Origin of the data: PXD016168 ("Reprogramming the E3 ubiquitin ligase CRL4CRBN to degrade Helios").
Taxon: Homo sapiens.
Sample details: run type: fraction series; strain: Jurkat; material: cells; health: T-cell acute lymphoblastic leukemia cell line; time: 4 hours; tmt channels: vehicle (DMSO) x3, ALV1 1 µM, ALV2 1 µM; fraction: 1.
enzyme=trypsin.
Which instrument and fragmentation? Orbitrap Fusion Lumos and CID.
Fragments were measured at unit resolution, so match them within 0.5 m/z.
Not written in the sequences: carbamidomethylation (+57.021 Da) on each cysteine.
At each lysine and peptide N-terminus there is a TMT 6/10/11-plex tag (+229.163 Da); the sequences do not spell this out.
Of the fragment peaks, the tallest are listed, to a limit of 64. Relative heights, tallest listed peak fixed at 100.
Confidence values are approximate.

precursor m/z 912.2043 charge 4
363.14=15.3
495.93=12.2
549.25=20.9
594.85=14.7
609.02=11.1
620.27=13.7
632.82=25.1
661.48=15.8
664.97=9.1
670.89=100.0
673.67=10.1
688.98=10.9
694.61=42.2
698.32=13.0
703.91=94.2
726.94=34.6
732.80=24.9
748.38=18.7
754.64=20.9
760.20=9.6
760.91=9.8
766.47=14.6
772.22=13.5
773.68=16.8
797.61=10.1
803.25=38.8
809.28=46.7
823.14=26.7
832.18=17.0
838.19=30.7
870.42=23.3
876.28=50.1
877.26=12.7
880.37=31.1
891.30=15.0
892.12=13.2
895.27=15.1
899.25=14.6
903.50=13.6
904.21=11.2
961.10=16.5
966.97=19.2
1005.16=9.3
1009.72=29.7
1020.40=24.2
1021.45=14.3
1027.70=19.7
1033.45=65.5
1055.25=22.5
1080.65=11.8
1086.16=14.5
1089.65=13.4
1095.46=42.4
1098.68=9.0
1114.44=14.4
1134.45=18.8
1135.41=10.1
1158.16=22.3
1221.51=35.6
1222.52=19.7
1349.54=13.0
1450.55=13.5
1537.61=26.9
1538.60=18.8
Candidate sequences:
- ACATKPEELSVHNNVSTQSNGSQQAWGMR	very high, 99%
Mods: only the fixed ones
Chemical formula: C146[13C]8H247N45[15N]2O51S2
Theoretical neutral mass: 3644.7830 Da
Explained intensity: 59%
Organism: Homo sapiens
Order taken from the database: A1-K5, P6-E7, E8-V11, H12-N14, G21-S22
Fragment ions: y3 = 363.14 | b5^2+ = 495.93 | y4 = 549.25 | b7^2+ = 609.02 | y5 = 620.27 | b14^3+ = 670.89 | b15^3+ = 703.91 | y6 = 748.38 | b18^3+ = 809.28 | b11^2+ = 823.14 | b19^3+ = 838.19 | y7 = 876.28 | y7 iso1 = 877.26 | b24^3+ = 1009.72 | y9 = 1020.40 | y9 iso1 = 1021.45 | b25^3+ = 1033.45 | b15^2+ = 1055.25 | b26^3+ = 1095.46 | b16^2+ = 1098.68 | b27^3+ = 1114.44 | y10 = 1134.45 | y10 iso1 = 1135.41 | b28^3+ = 1158.16 | y11 = 1221.51 | y11 iso1 = 1222.52 | y12 = 1349.54 | y13 = 1450.55 | y14 = 1537.61 | y14 iso1 = 1538.60